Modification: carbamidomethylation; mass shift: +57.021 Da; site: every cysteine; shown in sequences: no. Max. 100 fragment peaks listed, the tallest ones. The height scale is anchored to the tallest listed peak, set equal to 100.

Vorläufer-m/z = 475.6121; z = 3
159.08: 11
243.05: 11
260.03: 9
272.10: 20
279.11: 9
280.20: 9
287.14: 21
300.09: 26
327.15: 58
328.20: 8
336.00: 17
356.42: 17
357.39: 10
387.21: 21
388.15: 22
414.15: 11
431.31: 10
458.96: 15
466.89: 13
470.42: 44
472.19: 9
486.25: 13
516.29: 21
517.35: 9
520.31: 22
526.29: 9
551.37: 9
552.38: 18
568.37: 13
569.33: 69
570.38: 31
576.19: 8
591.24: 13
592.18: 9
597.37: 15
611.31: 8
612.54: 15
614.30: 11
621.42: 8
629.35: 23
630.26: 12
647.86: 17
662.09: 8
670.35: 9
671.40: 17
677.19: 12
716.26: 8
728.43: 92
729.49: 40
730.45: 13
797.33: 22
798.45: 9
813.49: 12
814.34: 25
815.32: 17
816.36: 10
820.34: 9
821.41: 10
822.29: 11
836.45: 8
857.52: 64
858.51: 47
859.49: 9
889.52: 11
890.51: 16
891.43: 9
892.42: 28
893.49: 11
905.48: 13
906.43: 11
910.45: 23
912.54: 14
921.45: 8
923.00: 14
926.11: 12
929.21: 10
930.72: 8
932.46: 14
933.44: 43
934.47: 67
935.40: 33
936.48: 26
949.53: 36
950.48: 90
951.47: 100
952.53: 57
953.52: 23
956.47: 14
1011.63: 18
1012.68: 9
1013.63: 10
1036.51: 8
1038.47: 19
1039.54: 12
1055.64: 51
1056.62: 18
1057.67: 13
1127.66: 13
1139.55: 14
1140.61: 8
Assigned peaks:
* 728.43 = c6
* 569.33 = z5
* 857.52 = c7
* 1055.64 = c9
* 629.35 = c5
* 910.45 = z8
* 388.15 = c3
* 797.33 = z7
* 287.14 = c2
* 516.29 = c4
* 387.21 = y3
* 272.10 = y2
* 1038.47 = z9
* 956.47 = c8
* 1139.55 = z10
* 486.25 = y4
* 813.49 = y7
* 159.08 = z1
* 1036.51 = y9-H2O
Plausible peptides:
* RITQIVEVVDPR (high, 99%)
PTMs: none; Formula: C62H109N19O19; Error: -0.2 ppm; Intensity explained: 26%; Bonds covered: 10 of 11; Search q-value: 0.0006; Organism: Saccharomyces cerevisiae; Stretches of unproven order: R1-I2

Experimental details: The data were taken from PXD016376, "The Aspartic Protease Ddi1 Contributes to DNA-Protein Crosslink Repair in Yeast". The sample was sourced from Saccharomyces cerevisiae. Sample conditions: material: chromatin fraction. The peptides result from digestion with trypsin. Precursors were fragmented using EThcD; instrument: Orbitrap Fusion. MS2 resolution: low (0.5 m/z tolerance).